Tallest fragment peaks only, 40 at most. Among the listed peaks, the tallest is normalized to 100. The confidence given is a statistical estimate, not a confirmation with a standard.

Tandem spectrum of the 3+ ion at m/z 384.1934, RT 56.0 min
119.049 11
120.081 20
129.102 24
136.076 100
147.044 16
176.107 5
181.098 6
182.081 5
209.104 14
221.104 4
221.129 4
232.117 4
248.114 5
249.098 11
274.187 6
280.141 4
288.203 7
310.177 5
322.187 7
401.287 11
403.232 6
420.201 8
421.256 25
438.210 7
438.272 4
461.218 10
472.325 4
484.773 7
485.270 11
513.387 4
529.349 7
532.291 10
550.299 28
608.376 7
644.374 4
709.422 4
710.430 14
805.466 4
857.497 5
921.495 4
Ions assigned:
- y2+, 322.187
- y3+, 421.256
- y4+, 550.299
- b2+, 209.104
- b3+, 280.141
- b5+, 438.210
- y4-H2O+, 532.291
- b5-H2O+, 420.201
- immonium F, 120.081
- immonium Y, 136.076
Peptide matches:
  AHAGTYEVRF	0.99
Formula: C52H75N15O15 | Monoisotopic mass: 1149.5567 Da | Bonds covered: 6 of 9 | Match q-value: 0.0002 | Protein: Translocon-associated protein subunit delta (SSR4, P51571) | Location: 97-106 | Neutral mass: 1149.558 Da

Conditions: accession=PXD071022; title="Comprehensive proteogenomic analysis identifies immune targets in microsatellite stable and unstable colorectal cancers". Organism: Homo sapiens. The sample: material: primary tumor tissue (colon); clinical group: colorectal adenocarcinoma; extract: HLA class I peptides (W6/32 immunoprecipitation). The workflow contained no protease digestion step. Instrument: Orbitrap Ascend.